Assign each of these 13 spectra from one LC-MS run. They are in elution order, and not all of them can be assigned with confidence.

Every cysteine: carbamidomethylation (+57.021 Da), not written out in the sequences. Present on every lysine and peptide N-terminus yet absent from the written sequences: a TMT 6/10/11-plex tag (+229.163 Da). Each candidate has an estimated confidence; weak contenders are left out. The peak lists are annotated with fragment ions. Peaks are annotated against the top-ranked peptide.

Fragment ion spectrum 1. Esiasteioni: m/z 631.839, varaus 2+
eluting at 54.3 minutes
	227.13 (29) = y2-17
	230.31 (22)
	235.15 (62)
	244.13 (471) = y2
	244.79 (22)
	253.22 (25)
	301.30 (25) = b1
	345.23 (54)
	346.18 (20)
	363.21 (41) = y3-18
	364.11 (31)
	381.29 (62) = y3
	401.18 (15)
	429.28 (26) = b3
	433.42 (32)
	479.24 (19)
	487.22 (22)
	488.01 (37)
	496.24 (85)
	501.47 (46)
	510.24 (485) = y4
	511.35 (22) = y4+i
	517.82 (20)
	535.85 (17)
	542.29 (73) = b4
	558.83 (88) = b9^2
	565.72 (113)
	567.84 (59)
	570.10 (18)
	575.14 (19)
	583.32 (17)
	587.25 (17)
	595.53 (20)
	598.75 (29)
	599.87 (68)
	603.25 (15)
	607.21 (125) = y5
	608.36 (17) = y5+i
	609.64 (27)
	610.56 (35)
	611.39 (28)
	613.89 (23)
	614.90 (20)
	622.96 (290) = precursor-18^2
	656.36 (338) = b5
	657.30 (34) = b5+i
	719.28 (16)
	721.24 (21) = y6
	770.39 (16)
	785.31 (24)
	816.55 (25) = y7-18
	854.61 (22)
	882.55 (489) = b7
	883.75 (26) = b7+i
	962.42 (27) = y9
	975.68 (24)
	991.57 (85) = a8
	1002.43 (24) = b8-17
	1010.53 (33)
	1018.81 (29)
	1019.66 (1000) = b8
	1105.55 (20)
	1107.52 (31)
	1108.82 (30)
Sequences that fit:
  AGALNPEHPQ [99%]
Molecular formula: C52[13C]4H88N15[15N]O17
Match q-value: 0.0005
Order taken from the database: G2-A3

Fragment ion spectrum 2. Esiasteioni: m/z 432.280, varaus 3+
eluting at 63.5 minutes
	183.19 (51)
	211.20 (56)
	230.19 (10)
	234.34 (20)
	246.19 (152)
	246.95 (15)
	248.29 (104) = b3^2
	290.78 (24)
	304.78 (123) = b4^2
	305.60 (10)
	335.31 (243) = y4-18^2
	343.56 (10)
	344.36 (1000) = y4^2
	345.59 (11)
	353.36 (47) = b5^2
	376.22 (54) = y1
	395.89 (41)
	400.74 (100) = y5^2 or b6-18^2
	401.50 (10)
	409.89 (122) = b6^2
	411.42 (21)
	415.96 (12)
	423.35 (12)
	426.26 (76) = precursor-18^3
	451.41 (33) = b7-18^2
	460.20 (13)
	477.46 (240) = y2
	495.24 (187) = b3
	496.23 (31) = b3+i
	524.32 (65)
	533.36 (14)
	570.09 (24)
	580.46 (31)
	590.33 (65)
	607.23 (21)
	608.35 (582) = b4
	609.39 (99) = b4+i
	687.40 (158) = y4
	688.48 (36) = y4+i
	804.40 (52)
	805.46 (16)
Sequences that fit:
  AGHLPLTK [99%]
Molecular formula: C54[13C]8H105N13[15N]2O14
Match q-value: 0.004
Taxon: Paratrimastix pyriformis
Order taken from the database: A1-H3

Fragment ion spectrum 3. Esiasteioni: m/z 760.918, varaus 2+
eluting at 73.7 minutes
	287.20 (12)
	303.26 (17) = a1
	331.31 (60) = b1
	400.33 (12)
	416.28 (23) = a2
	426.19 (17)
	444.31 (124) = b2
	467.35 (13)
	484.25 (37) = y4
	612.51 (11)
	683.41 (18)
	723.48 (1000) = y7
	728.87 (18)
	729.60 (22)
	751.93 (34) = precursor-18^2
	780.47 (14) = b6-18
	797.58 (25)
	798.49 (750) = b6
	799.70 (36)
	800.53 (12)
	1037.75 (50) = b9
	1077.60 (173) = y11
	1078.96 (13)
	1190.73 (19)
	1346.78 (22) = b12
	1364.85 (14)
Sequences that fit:
  TIPAADPAAPPDR [99%]
Molecular formula: C64[13C]4H110N17[15N]O21
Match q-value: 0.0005
Taxon: Paratrimastix pyriformis
Order taken from the database: P3-D6, P7-A9, P10-D12

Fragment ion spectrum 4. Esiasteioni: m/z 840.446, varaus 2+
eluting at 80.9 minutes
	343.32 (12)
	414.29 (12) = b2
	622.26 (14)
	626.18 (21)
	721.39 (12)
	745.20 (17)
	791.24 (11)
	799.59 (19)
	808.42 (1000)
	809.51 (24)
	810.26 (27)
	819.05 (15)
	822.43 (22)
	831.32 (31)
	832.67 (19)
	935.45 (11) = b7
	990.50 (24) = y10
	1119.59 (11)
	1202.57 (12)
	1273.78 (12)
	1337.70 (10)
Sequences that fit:
  LAM[Oxidation]ESASPISVSSR [90%]
Molecular formula: C67[13C]4H123N18[15N]O25S
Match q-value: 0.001
Taxon: Paratrimastix pyriformis
Order taken from the database: L1-A2, M3-E4, S5-S7, P8-R14

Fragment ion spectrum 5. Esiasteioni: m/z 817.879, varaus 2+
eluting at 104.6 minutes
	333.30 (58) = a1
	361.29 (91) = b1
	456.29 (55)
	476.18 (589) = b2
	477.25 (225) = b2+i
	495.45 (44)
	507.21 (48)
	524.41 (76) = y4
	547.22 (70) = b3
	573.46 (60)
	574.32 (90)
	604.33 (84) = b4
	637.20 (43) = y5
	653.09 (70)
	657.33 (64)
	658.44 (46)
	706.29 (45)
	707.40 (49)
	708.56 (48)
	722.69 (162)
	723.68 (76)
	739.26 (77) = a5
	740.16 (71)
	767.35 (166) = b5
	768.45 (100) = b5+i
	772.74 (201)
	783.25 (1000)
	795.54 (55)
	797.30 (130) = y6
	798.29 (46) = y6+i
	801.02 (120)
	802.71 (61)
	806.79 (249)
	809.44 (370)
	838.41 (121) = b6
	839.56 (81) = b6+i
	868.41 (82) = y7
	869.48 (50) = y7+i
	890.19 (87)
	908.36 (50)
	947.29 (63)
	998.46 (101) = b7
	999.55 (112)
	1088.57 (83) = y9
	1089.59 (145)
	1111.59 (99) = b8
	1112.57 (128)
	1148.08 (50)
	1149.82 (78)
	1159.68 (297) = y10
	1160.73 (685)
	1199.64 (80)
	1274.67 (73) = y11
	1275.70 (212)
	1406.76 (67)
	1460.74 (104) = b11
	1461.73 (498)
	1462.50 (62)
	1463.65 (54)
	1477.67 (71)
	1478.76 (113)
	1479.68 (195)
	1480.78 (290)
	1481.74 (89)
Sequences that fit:
  MDAGYACISFDR [99%]
Molecular formula: C67[13C]4H108N17[15N]O22S2
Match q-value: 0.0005
Taxon: Paratrimastix pyriformis
Order taken from the database: S9-D11

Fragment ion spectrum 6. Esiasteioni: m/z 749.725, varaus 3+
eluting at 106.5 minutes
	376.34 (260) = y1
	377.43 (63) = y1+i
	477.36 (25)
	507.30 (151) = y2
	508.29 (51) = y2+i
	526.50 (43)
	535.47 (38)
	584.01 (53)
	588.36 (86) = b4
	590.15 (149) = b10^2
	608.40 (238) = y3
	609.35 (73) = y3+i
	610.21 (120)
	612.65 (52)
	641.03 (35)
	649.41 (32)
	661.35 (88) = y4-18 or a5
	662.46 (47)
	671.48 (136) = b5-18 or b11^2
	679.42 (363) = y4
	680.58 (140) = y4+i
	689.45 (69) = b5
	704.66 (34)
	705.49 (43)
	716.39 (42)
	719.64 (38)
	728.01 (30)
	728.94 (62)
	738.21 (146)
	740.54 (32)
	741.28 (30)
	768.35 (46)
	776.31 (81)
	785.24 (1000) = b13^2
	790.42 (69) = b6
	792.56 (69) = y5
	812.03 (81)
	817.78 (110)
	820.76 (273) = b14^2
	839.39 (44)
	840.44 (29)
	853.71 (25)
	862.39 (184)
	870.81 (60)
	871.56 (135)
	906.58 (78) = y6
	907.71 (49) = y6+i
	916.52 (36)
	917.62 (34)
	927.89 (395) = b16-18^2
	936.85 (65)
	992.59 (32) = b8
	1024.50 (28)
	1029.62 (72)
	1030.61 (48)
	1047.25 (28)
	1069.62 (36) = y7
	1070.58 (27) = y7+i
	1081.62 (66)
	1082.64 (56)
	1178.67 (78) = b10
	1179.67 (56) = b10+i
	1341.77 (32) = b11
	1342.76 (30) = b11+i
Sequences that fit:
  SGTITTSDN[Deamidated]AYNIATMK [95%]
Molecular formula: C90[13C]8H161N21[15N]2O34S
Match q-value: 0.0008
Order taken from the database: S1-I4, S7-D8, N9-A10

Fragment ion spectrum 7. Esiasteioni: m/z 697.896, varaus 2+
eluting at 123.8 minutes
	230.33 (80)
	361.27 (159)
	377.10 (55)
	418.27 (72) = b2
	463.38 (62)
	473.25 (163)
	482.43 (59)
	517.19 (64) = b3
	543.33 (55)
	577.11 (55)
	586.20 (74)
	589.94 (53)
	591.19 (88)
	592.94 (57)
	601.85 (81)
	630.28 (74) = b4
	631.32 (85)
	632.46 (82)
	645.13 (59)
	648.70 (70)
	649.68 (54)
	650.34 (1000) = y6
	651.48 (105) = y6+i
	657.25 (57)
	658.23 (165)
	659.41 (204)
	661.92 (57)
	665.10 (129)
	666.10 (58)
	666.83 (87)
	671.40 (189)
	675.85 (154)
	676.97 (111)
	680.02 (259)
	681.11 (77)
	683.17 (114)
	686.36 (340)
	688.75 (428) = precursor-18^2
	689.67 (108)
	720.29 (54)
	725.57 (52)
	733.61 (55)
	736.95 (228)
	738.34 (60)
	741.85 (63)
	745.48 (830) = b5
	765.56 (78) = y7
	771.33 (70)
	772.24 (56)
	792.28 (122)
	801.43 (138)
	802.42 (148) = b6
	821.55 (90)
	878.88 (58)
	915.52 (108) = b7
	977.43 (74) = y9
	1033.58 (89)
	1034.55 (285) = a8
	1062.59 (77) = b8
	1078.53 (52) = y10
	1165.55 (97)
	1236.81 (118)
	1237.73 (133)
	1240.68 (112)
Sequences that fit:
  STVLN[Deamidated]GLFGTR [99%]
Molecular formula: C59[13C]4H104N15[15N]O19
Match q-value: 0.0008
Taxon: Paratrimastix pyriformis
Order taken from the database: G9-R11

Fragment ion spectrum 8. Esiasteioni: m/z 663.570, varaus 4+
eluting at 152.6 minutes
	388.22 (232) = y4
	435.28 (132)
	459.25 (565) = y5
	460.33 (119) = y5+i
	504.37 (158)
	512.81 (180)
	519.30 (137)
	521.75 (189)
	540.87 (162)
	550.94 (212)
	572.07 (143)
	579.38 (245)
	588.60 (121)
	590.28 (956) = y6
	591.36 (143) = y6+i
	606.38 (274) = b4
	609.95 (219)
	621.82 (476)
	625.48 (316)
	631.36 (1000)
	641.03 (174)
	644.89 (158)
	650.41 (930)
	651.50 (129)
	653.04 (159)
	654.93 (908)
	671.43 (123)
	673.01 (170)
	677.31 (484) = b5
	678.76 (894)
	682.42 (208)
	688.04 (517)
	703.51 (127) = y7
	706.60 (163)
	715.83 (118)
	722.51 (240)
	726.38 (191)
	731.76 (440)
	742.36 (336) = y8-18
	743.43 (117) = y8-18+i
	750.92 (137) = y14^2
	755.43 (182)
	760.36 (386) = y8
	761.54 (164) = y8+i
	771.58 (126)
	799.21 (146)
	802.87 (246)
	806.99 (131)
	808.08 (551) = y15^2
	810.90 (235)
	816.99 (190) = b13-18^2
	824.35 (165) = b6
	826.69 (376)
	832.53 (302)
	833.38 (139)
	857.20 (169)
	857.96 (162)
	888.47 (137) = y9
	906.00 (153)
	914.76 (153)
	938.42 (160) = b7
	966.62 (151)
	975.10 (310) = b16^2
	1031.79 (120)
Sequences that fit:
  YGVGAFNVNNMESLQGIMAAAAR, carrying a calcium ion in place of two protons (+37.947 Da) at an undetermined site [90%]
Taxon: Paratrimastix pyriformis

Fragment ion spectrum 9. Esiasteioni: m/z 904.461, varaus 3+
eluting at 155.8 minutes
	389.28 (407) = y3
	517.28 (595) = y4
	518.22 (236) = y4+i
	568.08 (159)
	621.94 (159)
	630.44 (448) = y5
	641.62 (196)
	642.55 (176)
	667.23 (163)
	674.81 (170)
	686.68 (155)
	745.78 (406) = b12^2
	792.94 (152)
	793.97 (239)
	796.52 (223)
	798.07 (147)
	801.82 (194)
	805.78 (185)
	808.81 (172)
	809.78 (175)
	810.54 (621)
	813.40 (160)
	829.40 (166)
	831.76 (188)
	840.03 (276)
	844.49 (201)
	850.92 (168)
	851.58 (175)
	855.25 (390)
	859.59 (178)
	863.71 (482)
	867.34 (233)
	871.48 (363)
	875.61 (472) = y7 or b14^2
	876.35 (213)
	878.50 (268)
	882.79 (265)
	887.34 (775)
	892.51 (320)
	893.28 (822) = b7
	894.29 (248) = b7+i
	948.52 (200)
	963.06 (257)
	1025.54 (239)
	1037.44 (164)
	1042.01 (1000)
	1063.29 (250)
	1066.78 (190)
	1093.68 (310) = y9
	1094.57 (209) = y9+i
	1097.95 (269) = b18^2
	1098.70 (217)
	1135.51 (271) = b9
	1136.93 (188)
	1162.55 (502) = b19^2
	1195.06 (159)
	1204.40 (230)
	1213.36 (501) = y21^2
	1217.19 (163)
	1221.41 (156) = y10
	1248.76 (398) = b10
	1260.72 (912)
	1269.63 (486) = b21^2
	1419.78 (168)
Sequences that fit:
  GSPFSSTLELNQQMSNMLQTLR [90%]
Molecular formula: C112[13C]4H192N31[15N]O38S2
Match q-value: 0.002
Taxon: Paratrimastix pyriformis
Order taken from the database: S2-T7, L8-E9, N11-Q12, M14-M17, T20-L21

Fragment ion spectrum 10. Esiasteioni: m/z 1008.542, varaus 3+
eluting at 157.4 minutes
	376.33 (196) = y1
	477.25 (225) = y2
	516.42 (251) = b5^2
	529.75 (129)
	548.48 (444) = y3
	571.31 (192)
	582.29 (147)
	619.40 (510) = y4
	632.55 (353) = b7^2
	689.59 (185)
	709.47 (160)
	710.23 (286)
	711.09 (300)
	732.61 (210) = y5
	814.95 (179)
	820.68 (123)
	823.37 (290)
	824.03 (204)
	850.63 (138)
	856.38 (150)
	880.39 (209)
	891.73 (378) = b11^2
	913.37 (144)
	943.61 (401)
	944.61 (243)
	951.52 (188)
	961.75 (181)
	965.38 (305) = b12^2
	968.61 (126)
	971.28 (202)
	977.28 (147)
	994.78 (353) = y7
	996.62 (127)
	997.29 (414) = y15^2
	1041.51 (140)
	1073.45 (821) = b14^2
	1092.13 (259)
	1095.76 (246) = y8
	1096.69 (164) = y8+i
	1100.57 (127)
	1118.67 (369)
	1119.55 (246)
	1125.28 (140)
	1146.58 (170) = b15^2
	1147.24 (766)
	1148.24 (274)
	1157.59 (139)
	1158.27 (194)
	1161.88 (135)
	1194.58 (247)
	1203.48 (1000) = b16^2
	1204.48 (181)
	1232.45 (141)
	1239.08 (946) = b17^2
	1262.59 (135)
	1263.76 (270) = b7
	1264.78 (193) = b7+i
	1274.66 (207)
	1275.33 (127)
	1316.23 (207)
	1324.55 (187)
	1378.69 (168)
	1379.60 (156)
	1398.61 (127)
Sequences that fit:
  KAPFEMTPYQ[Deamidated]EFTDFLAATK [55%]

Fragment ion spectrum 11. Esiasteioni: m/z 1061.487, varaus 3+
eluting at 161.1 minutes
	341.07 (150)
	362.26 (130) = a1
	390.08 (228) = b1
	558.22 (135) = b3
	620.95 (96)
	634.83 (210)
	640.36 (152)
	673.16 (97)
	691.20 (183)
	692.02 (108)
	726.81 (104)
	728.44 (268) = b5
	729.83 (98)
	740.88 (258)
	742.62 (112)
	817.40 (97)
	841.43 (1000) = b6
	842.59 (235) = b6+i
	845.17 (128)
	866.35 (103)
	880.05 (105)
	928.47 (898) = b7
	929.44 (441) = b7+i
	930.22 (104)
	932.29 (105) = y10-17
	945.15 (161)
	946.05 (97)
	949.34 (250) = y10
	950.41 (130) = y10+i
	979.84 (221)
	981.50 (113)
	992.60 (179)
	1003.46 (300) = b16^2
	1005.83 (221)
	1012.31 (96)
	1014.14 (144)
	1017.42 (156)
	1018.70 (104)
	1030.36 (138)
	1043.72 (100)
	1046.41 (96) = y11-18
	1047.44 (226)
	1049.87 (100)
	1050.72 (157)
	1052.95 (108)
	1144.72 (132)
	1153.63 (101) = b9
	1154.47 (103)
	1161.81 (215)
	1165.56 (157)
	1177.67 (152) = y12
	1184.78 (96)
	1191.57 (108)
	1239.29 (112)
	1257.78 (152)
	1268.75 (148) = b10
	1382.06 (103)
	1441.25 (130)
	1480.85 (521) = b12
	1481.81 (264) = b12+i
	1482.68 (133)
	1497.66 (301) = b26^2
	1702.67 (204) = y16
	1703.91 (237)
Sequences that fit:
  CPAGLLSPQDLVSCDYLDSGCNGGNLGN [90%]
Molecular formula: C128[13C]4H209N36[15N]O48S3
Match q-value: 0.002
Taxon: Paratrimastix pyriformis
Order taken from the database: P2-A3, G4-L5, P8-Q9, L11-V12, S13-Y16, L17-D18, S19-L26, G27-N28

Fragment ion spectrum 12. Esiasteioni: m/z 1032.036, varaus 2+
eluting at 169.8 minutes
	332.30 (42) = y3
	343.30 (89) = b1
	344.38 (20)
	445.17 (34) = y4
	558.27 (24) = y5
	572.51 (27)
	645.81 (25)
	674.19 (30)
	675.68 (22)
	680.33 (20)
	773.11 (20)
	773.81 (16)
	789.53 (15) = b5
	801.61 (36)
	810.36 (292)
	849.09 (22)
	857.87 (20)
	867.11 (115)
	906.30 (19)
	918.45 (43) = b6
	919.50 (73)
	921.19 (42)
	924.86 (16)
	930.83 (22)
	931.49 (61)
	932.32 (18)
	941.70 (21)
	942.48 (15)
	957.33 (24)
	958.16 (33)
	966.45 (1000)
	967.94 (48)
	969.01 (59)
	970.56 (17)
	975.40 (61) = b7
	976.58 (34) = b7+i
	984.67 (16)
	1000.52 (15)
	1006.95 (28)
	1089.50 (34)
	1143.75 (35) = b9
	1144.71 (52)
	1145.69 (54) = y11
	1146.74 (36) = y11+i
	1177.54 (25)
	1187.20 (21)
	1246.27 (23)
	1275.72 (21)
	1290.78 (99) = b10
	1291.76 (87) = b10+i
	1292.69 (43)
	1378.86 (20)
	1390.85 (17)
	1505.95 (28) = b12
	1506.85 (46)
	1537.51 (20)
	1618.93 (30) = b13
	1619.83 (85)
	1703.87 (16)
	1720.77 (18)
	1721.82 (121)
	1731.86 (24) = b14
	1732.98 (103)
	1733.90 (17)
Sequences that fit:
  LPSFDEGPAFSQLLQAN [90%]
Molecular formula: C91[13C]4H144N21[15N]O29
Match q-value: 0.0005
Taxon: Paratrimastix pyriformis
Order taken from the database: P2-D5, P8-A9, S11-Q12, Q15-N17

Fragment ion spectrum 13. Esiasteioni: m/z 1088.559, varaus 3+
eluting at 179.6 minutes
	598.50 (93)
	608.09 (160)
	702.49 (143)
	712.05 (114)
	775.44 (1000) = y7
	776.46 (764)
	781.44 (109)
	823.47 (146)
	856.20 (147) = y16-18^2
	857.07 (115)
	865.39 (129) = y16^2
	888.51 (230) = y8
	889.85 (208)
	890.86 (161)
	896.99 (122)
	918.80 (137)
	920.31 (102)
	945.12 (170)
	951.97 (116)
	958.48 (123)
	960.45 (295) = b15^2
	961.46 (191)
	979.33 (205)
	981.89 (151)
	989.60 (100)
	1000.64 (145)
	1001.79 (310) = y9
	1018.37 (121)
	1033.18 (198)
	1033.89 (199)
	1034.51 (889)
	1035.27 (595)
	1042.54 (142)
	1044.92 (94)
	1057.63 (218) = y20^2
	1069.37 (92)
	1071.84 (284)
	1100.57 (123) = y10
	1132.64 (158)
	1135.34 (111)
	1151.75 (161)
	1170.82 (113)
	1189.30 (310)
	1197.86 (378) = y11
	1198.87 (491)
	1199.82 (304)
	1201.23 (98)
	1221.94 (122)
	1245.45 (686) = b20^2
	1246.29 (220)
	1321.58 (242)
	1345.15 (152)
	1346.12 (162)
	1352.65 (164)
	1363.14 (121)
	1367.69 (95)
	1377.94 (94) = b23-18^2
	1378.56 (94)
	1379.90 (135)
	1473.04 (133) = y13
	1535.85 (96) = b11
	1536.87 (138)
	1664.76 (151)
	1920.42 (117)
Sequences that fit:
  FAEQ[Deamidated]EWESQGIQGAQFPVLIPADFLGR [55%]
  FAEQEWESQ[Deamidated]GIQGAQFPVLIPADFLGR [20%]

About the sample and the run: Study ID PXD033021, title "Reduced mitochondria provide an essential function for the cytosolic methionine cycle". Sample origin: Paratrimastix pyriformis. The study maps the subcellular proteome of the free-living anaerobic flagellate Paratrimastix pyriformis, which has reduced mitochondria, using LOPIT. Differential centrifugation fractions were TMT-labelled, pooled into one multiplex and split into high-pH reversed-phase fractions, to assign proteins to organelles including those of one-carbon folate metabolism. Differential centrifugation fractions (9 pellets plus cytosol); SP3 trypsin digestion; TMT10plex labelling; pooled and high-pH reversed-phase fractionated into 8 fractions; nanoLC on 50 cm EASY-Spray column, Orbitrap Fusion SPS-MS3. Conditions of this sample: material: cells; tmt channels: differential centrifugation subcellular fractions (LOPIT). Enzymatic digestion was performed using trypsin. These are CID spectra acquired on Orbitrap Fusion. Fragment m/z values are accurate only to about 0.5.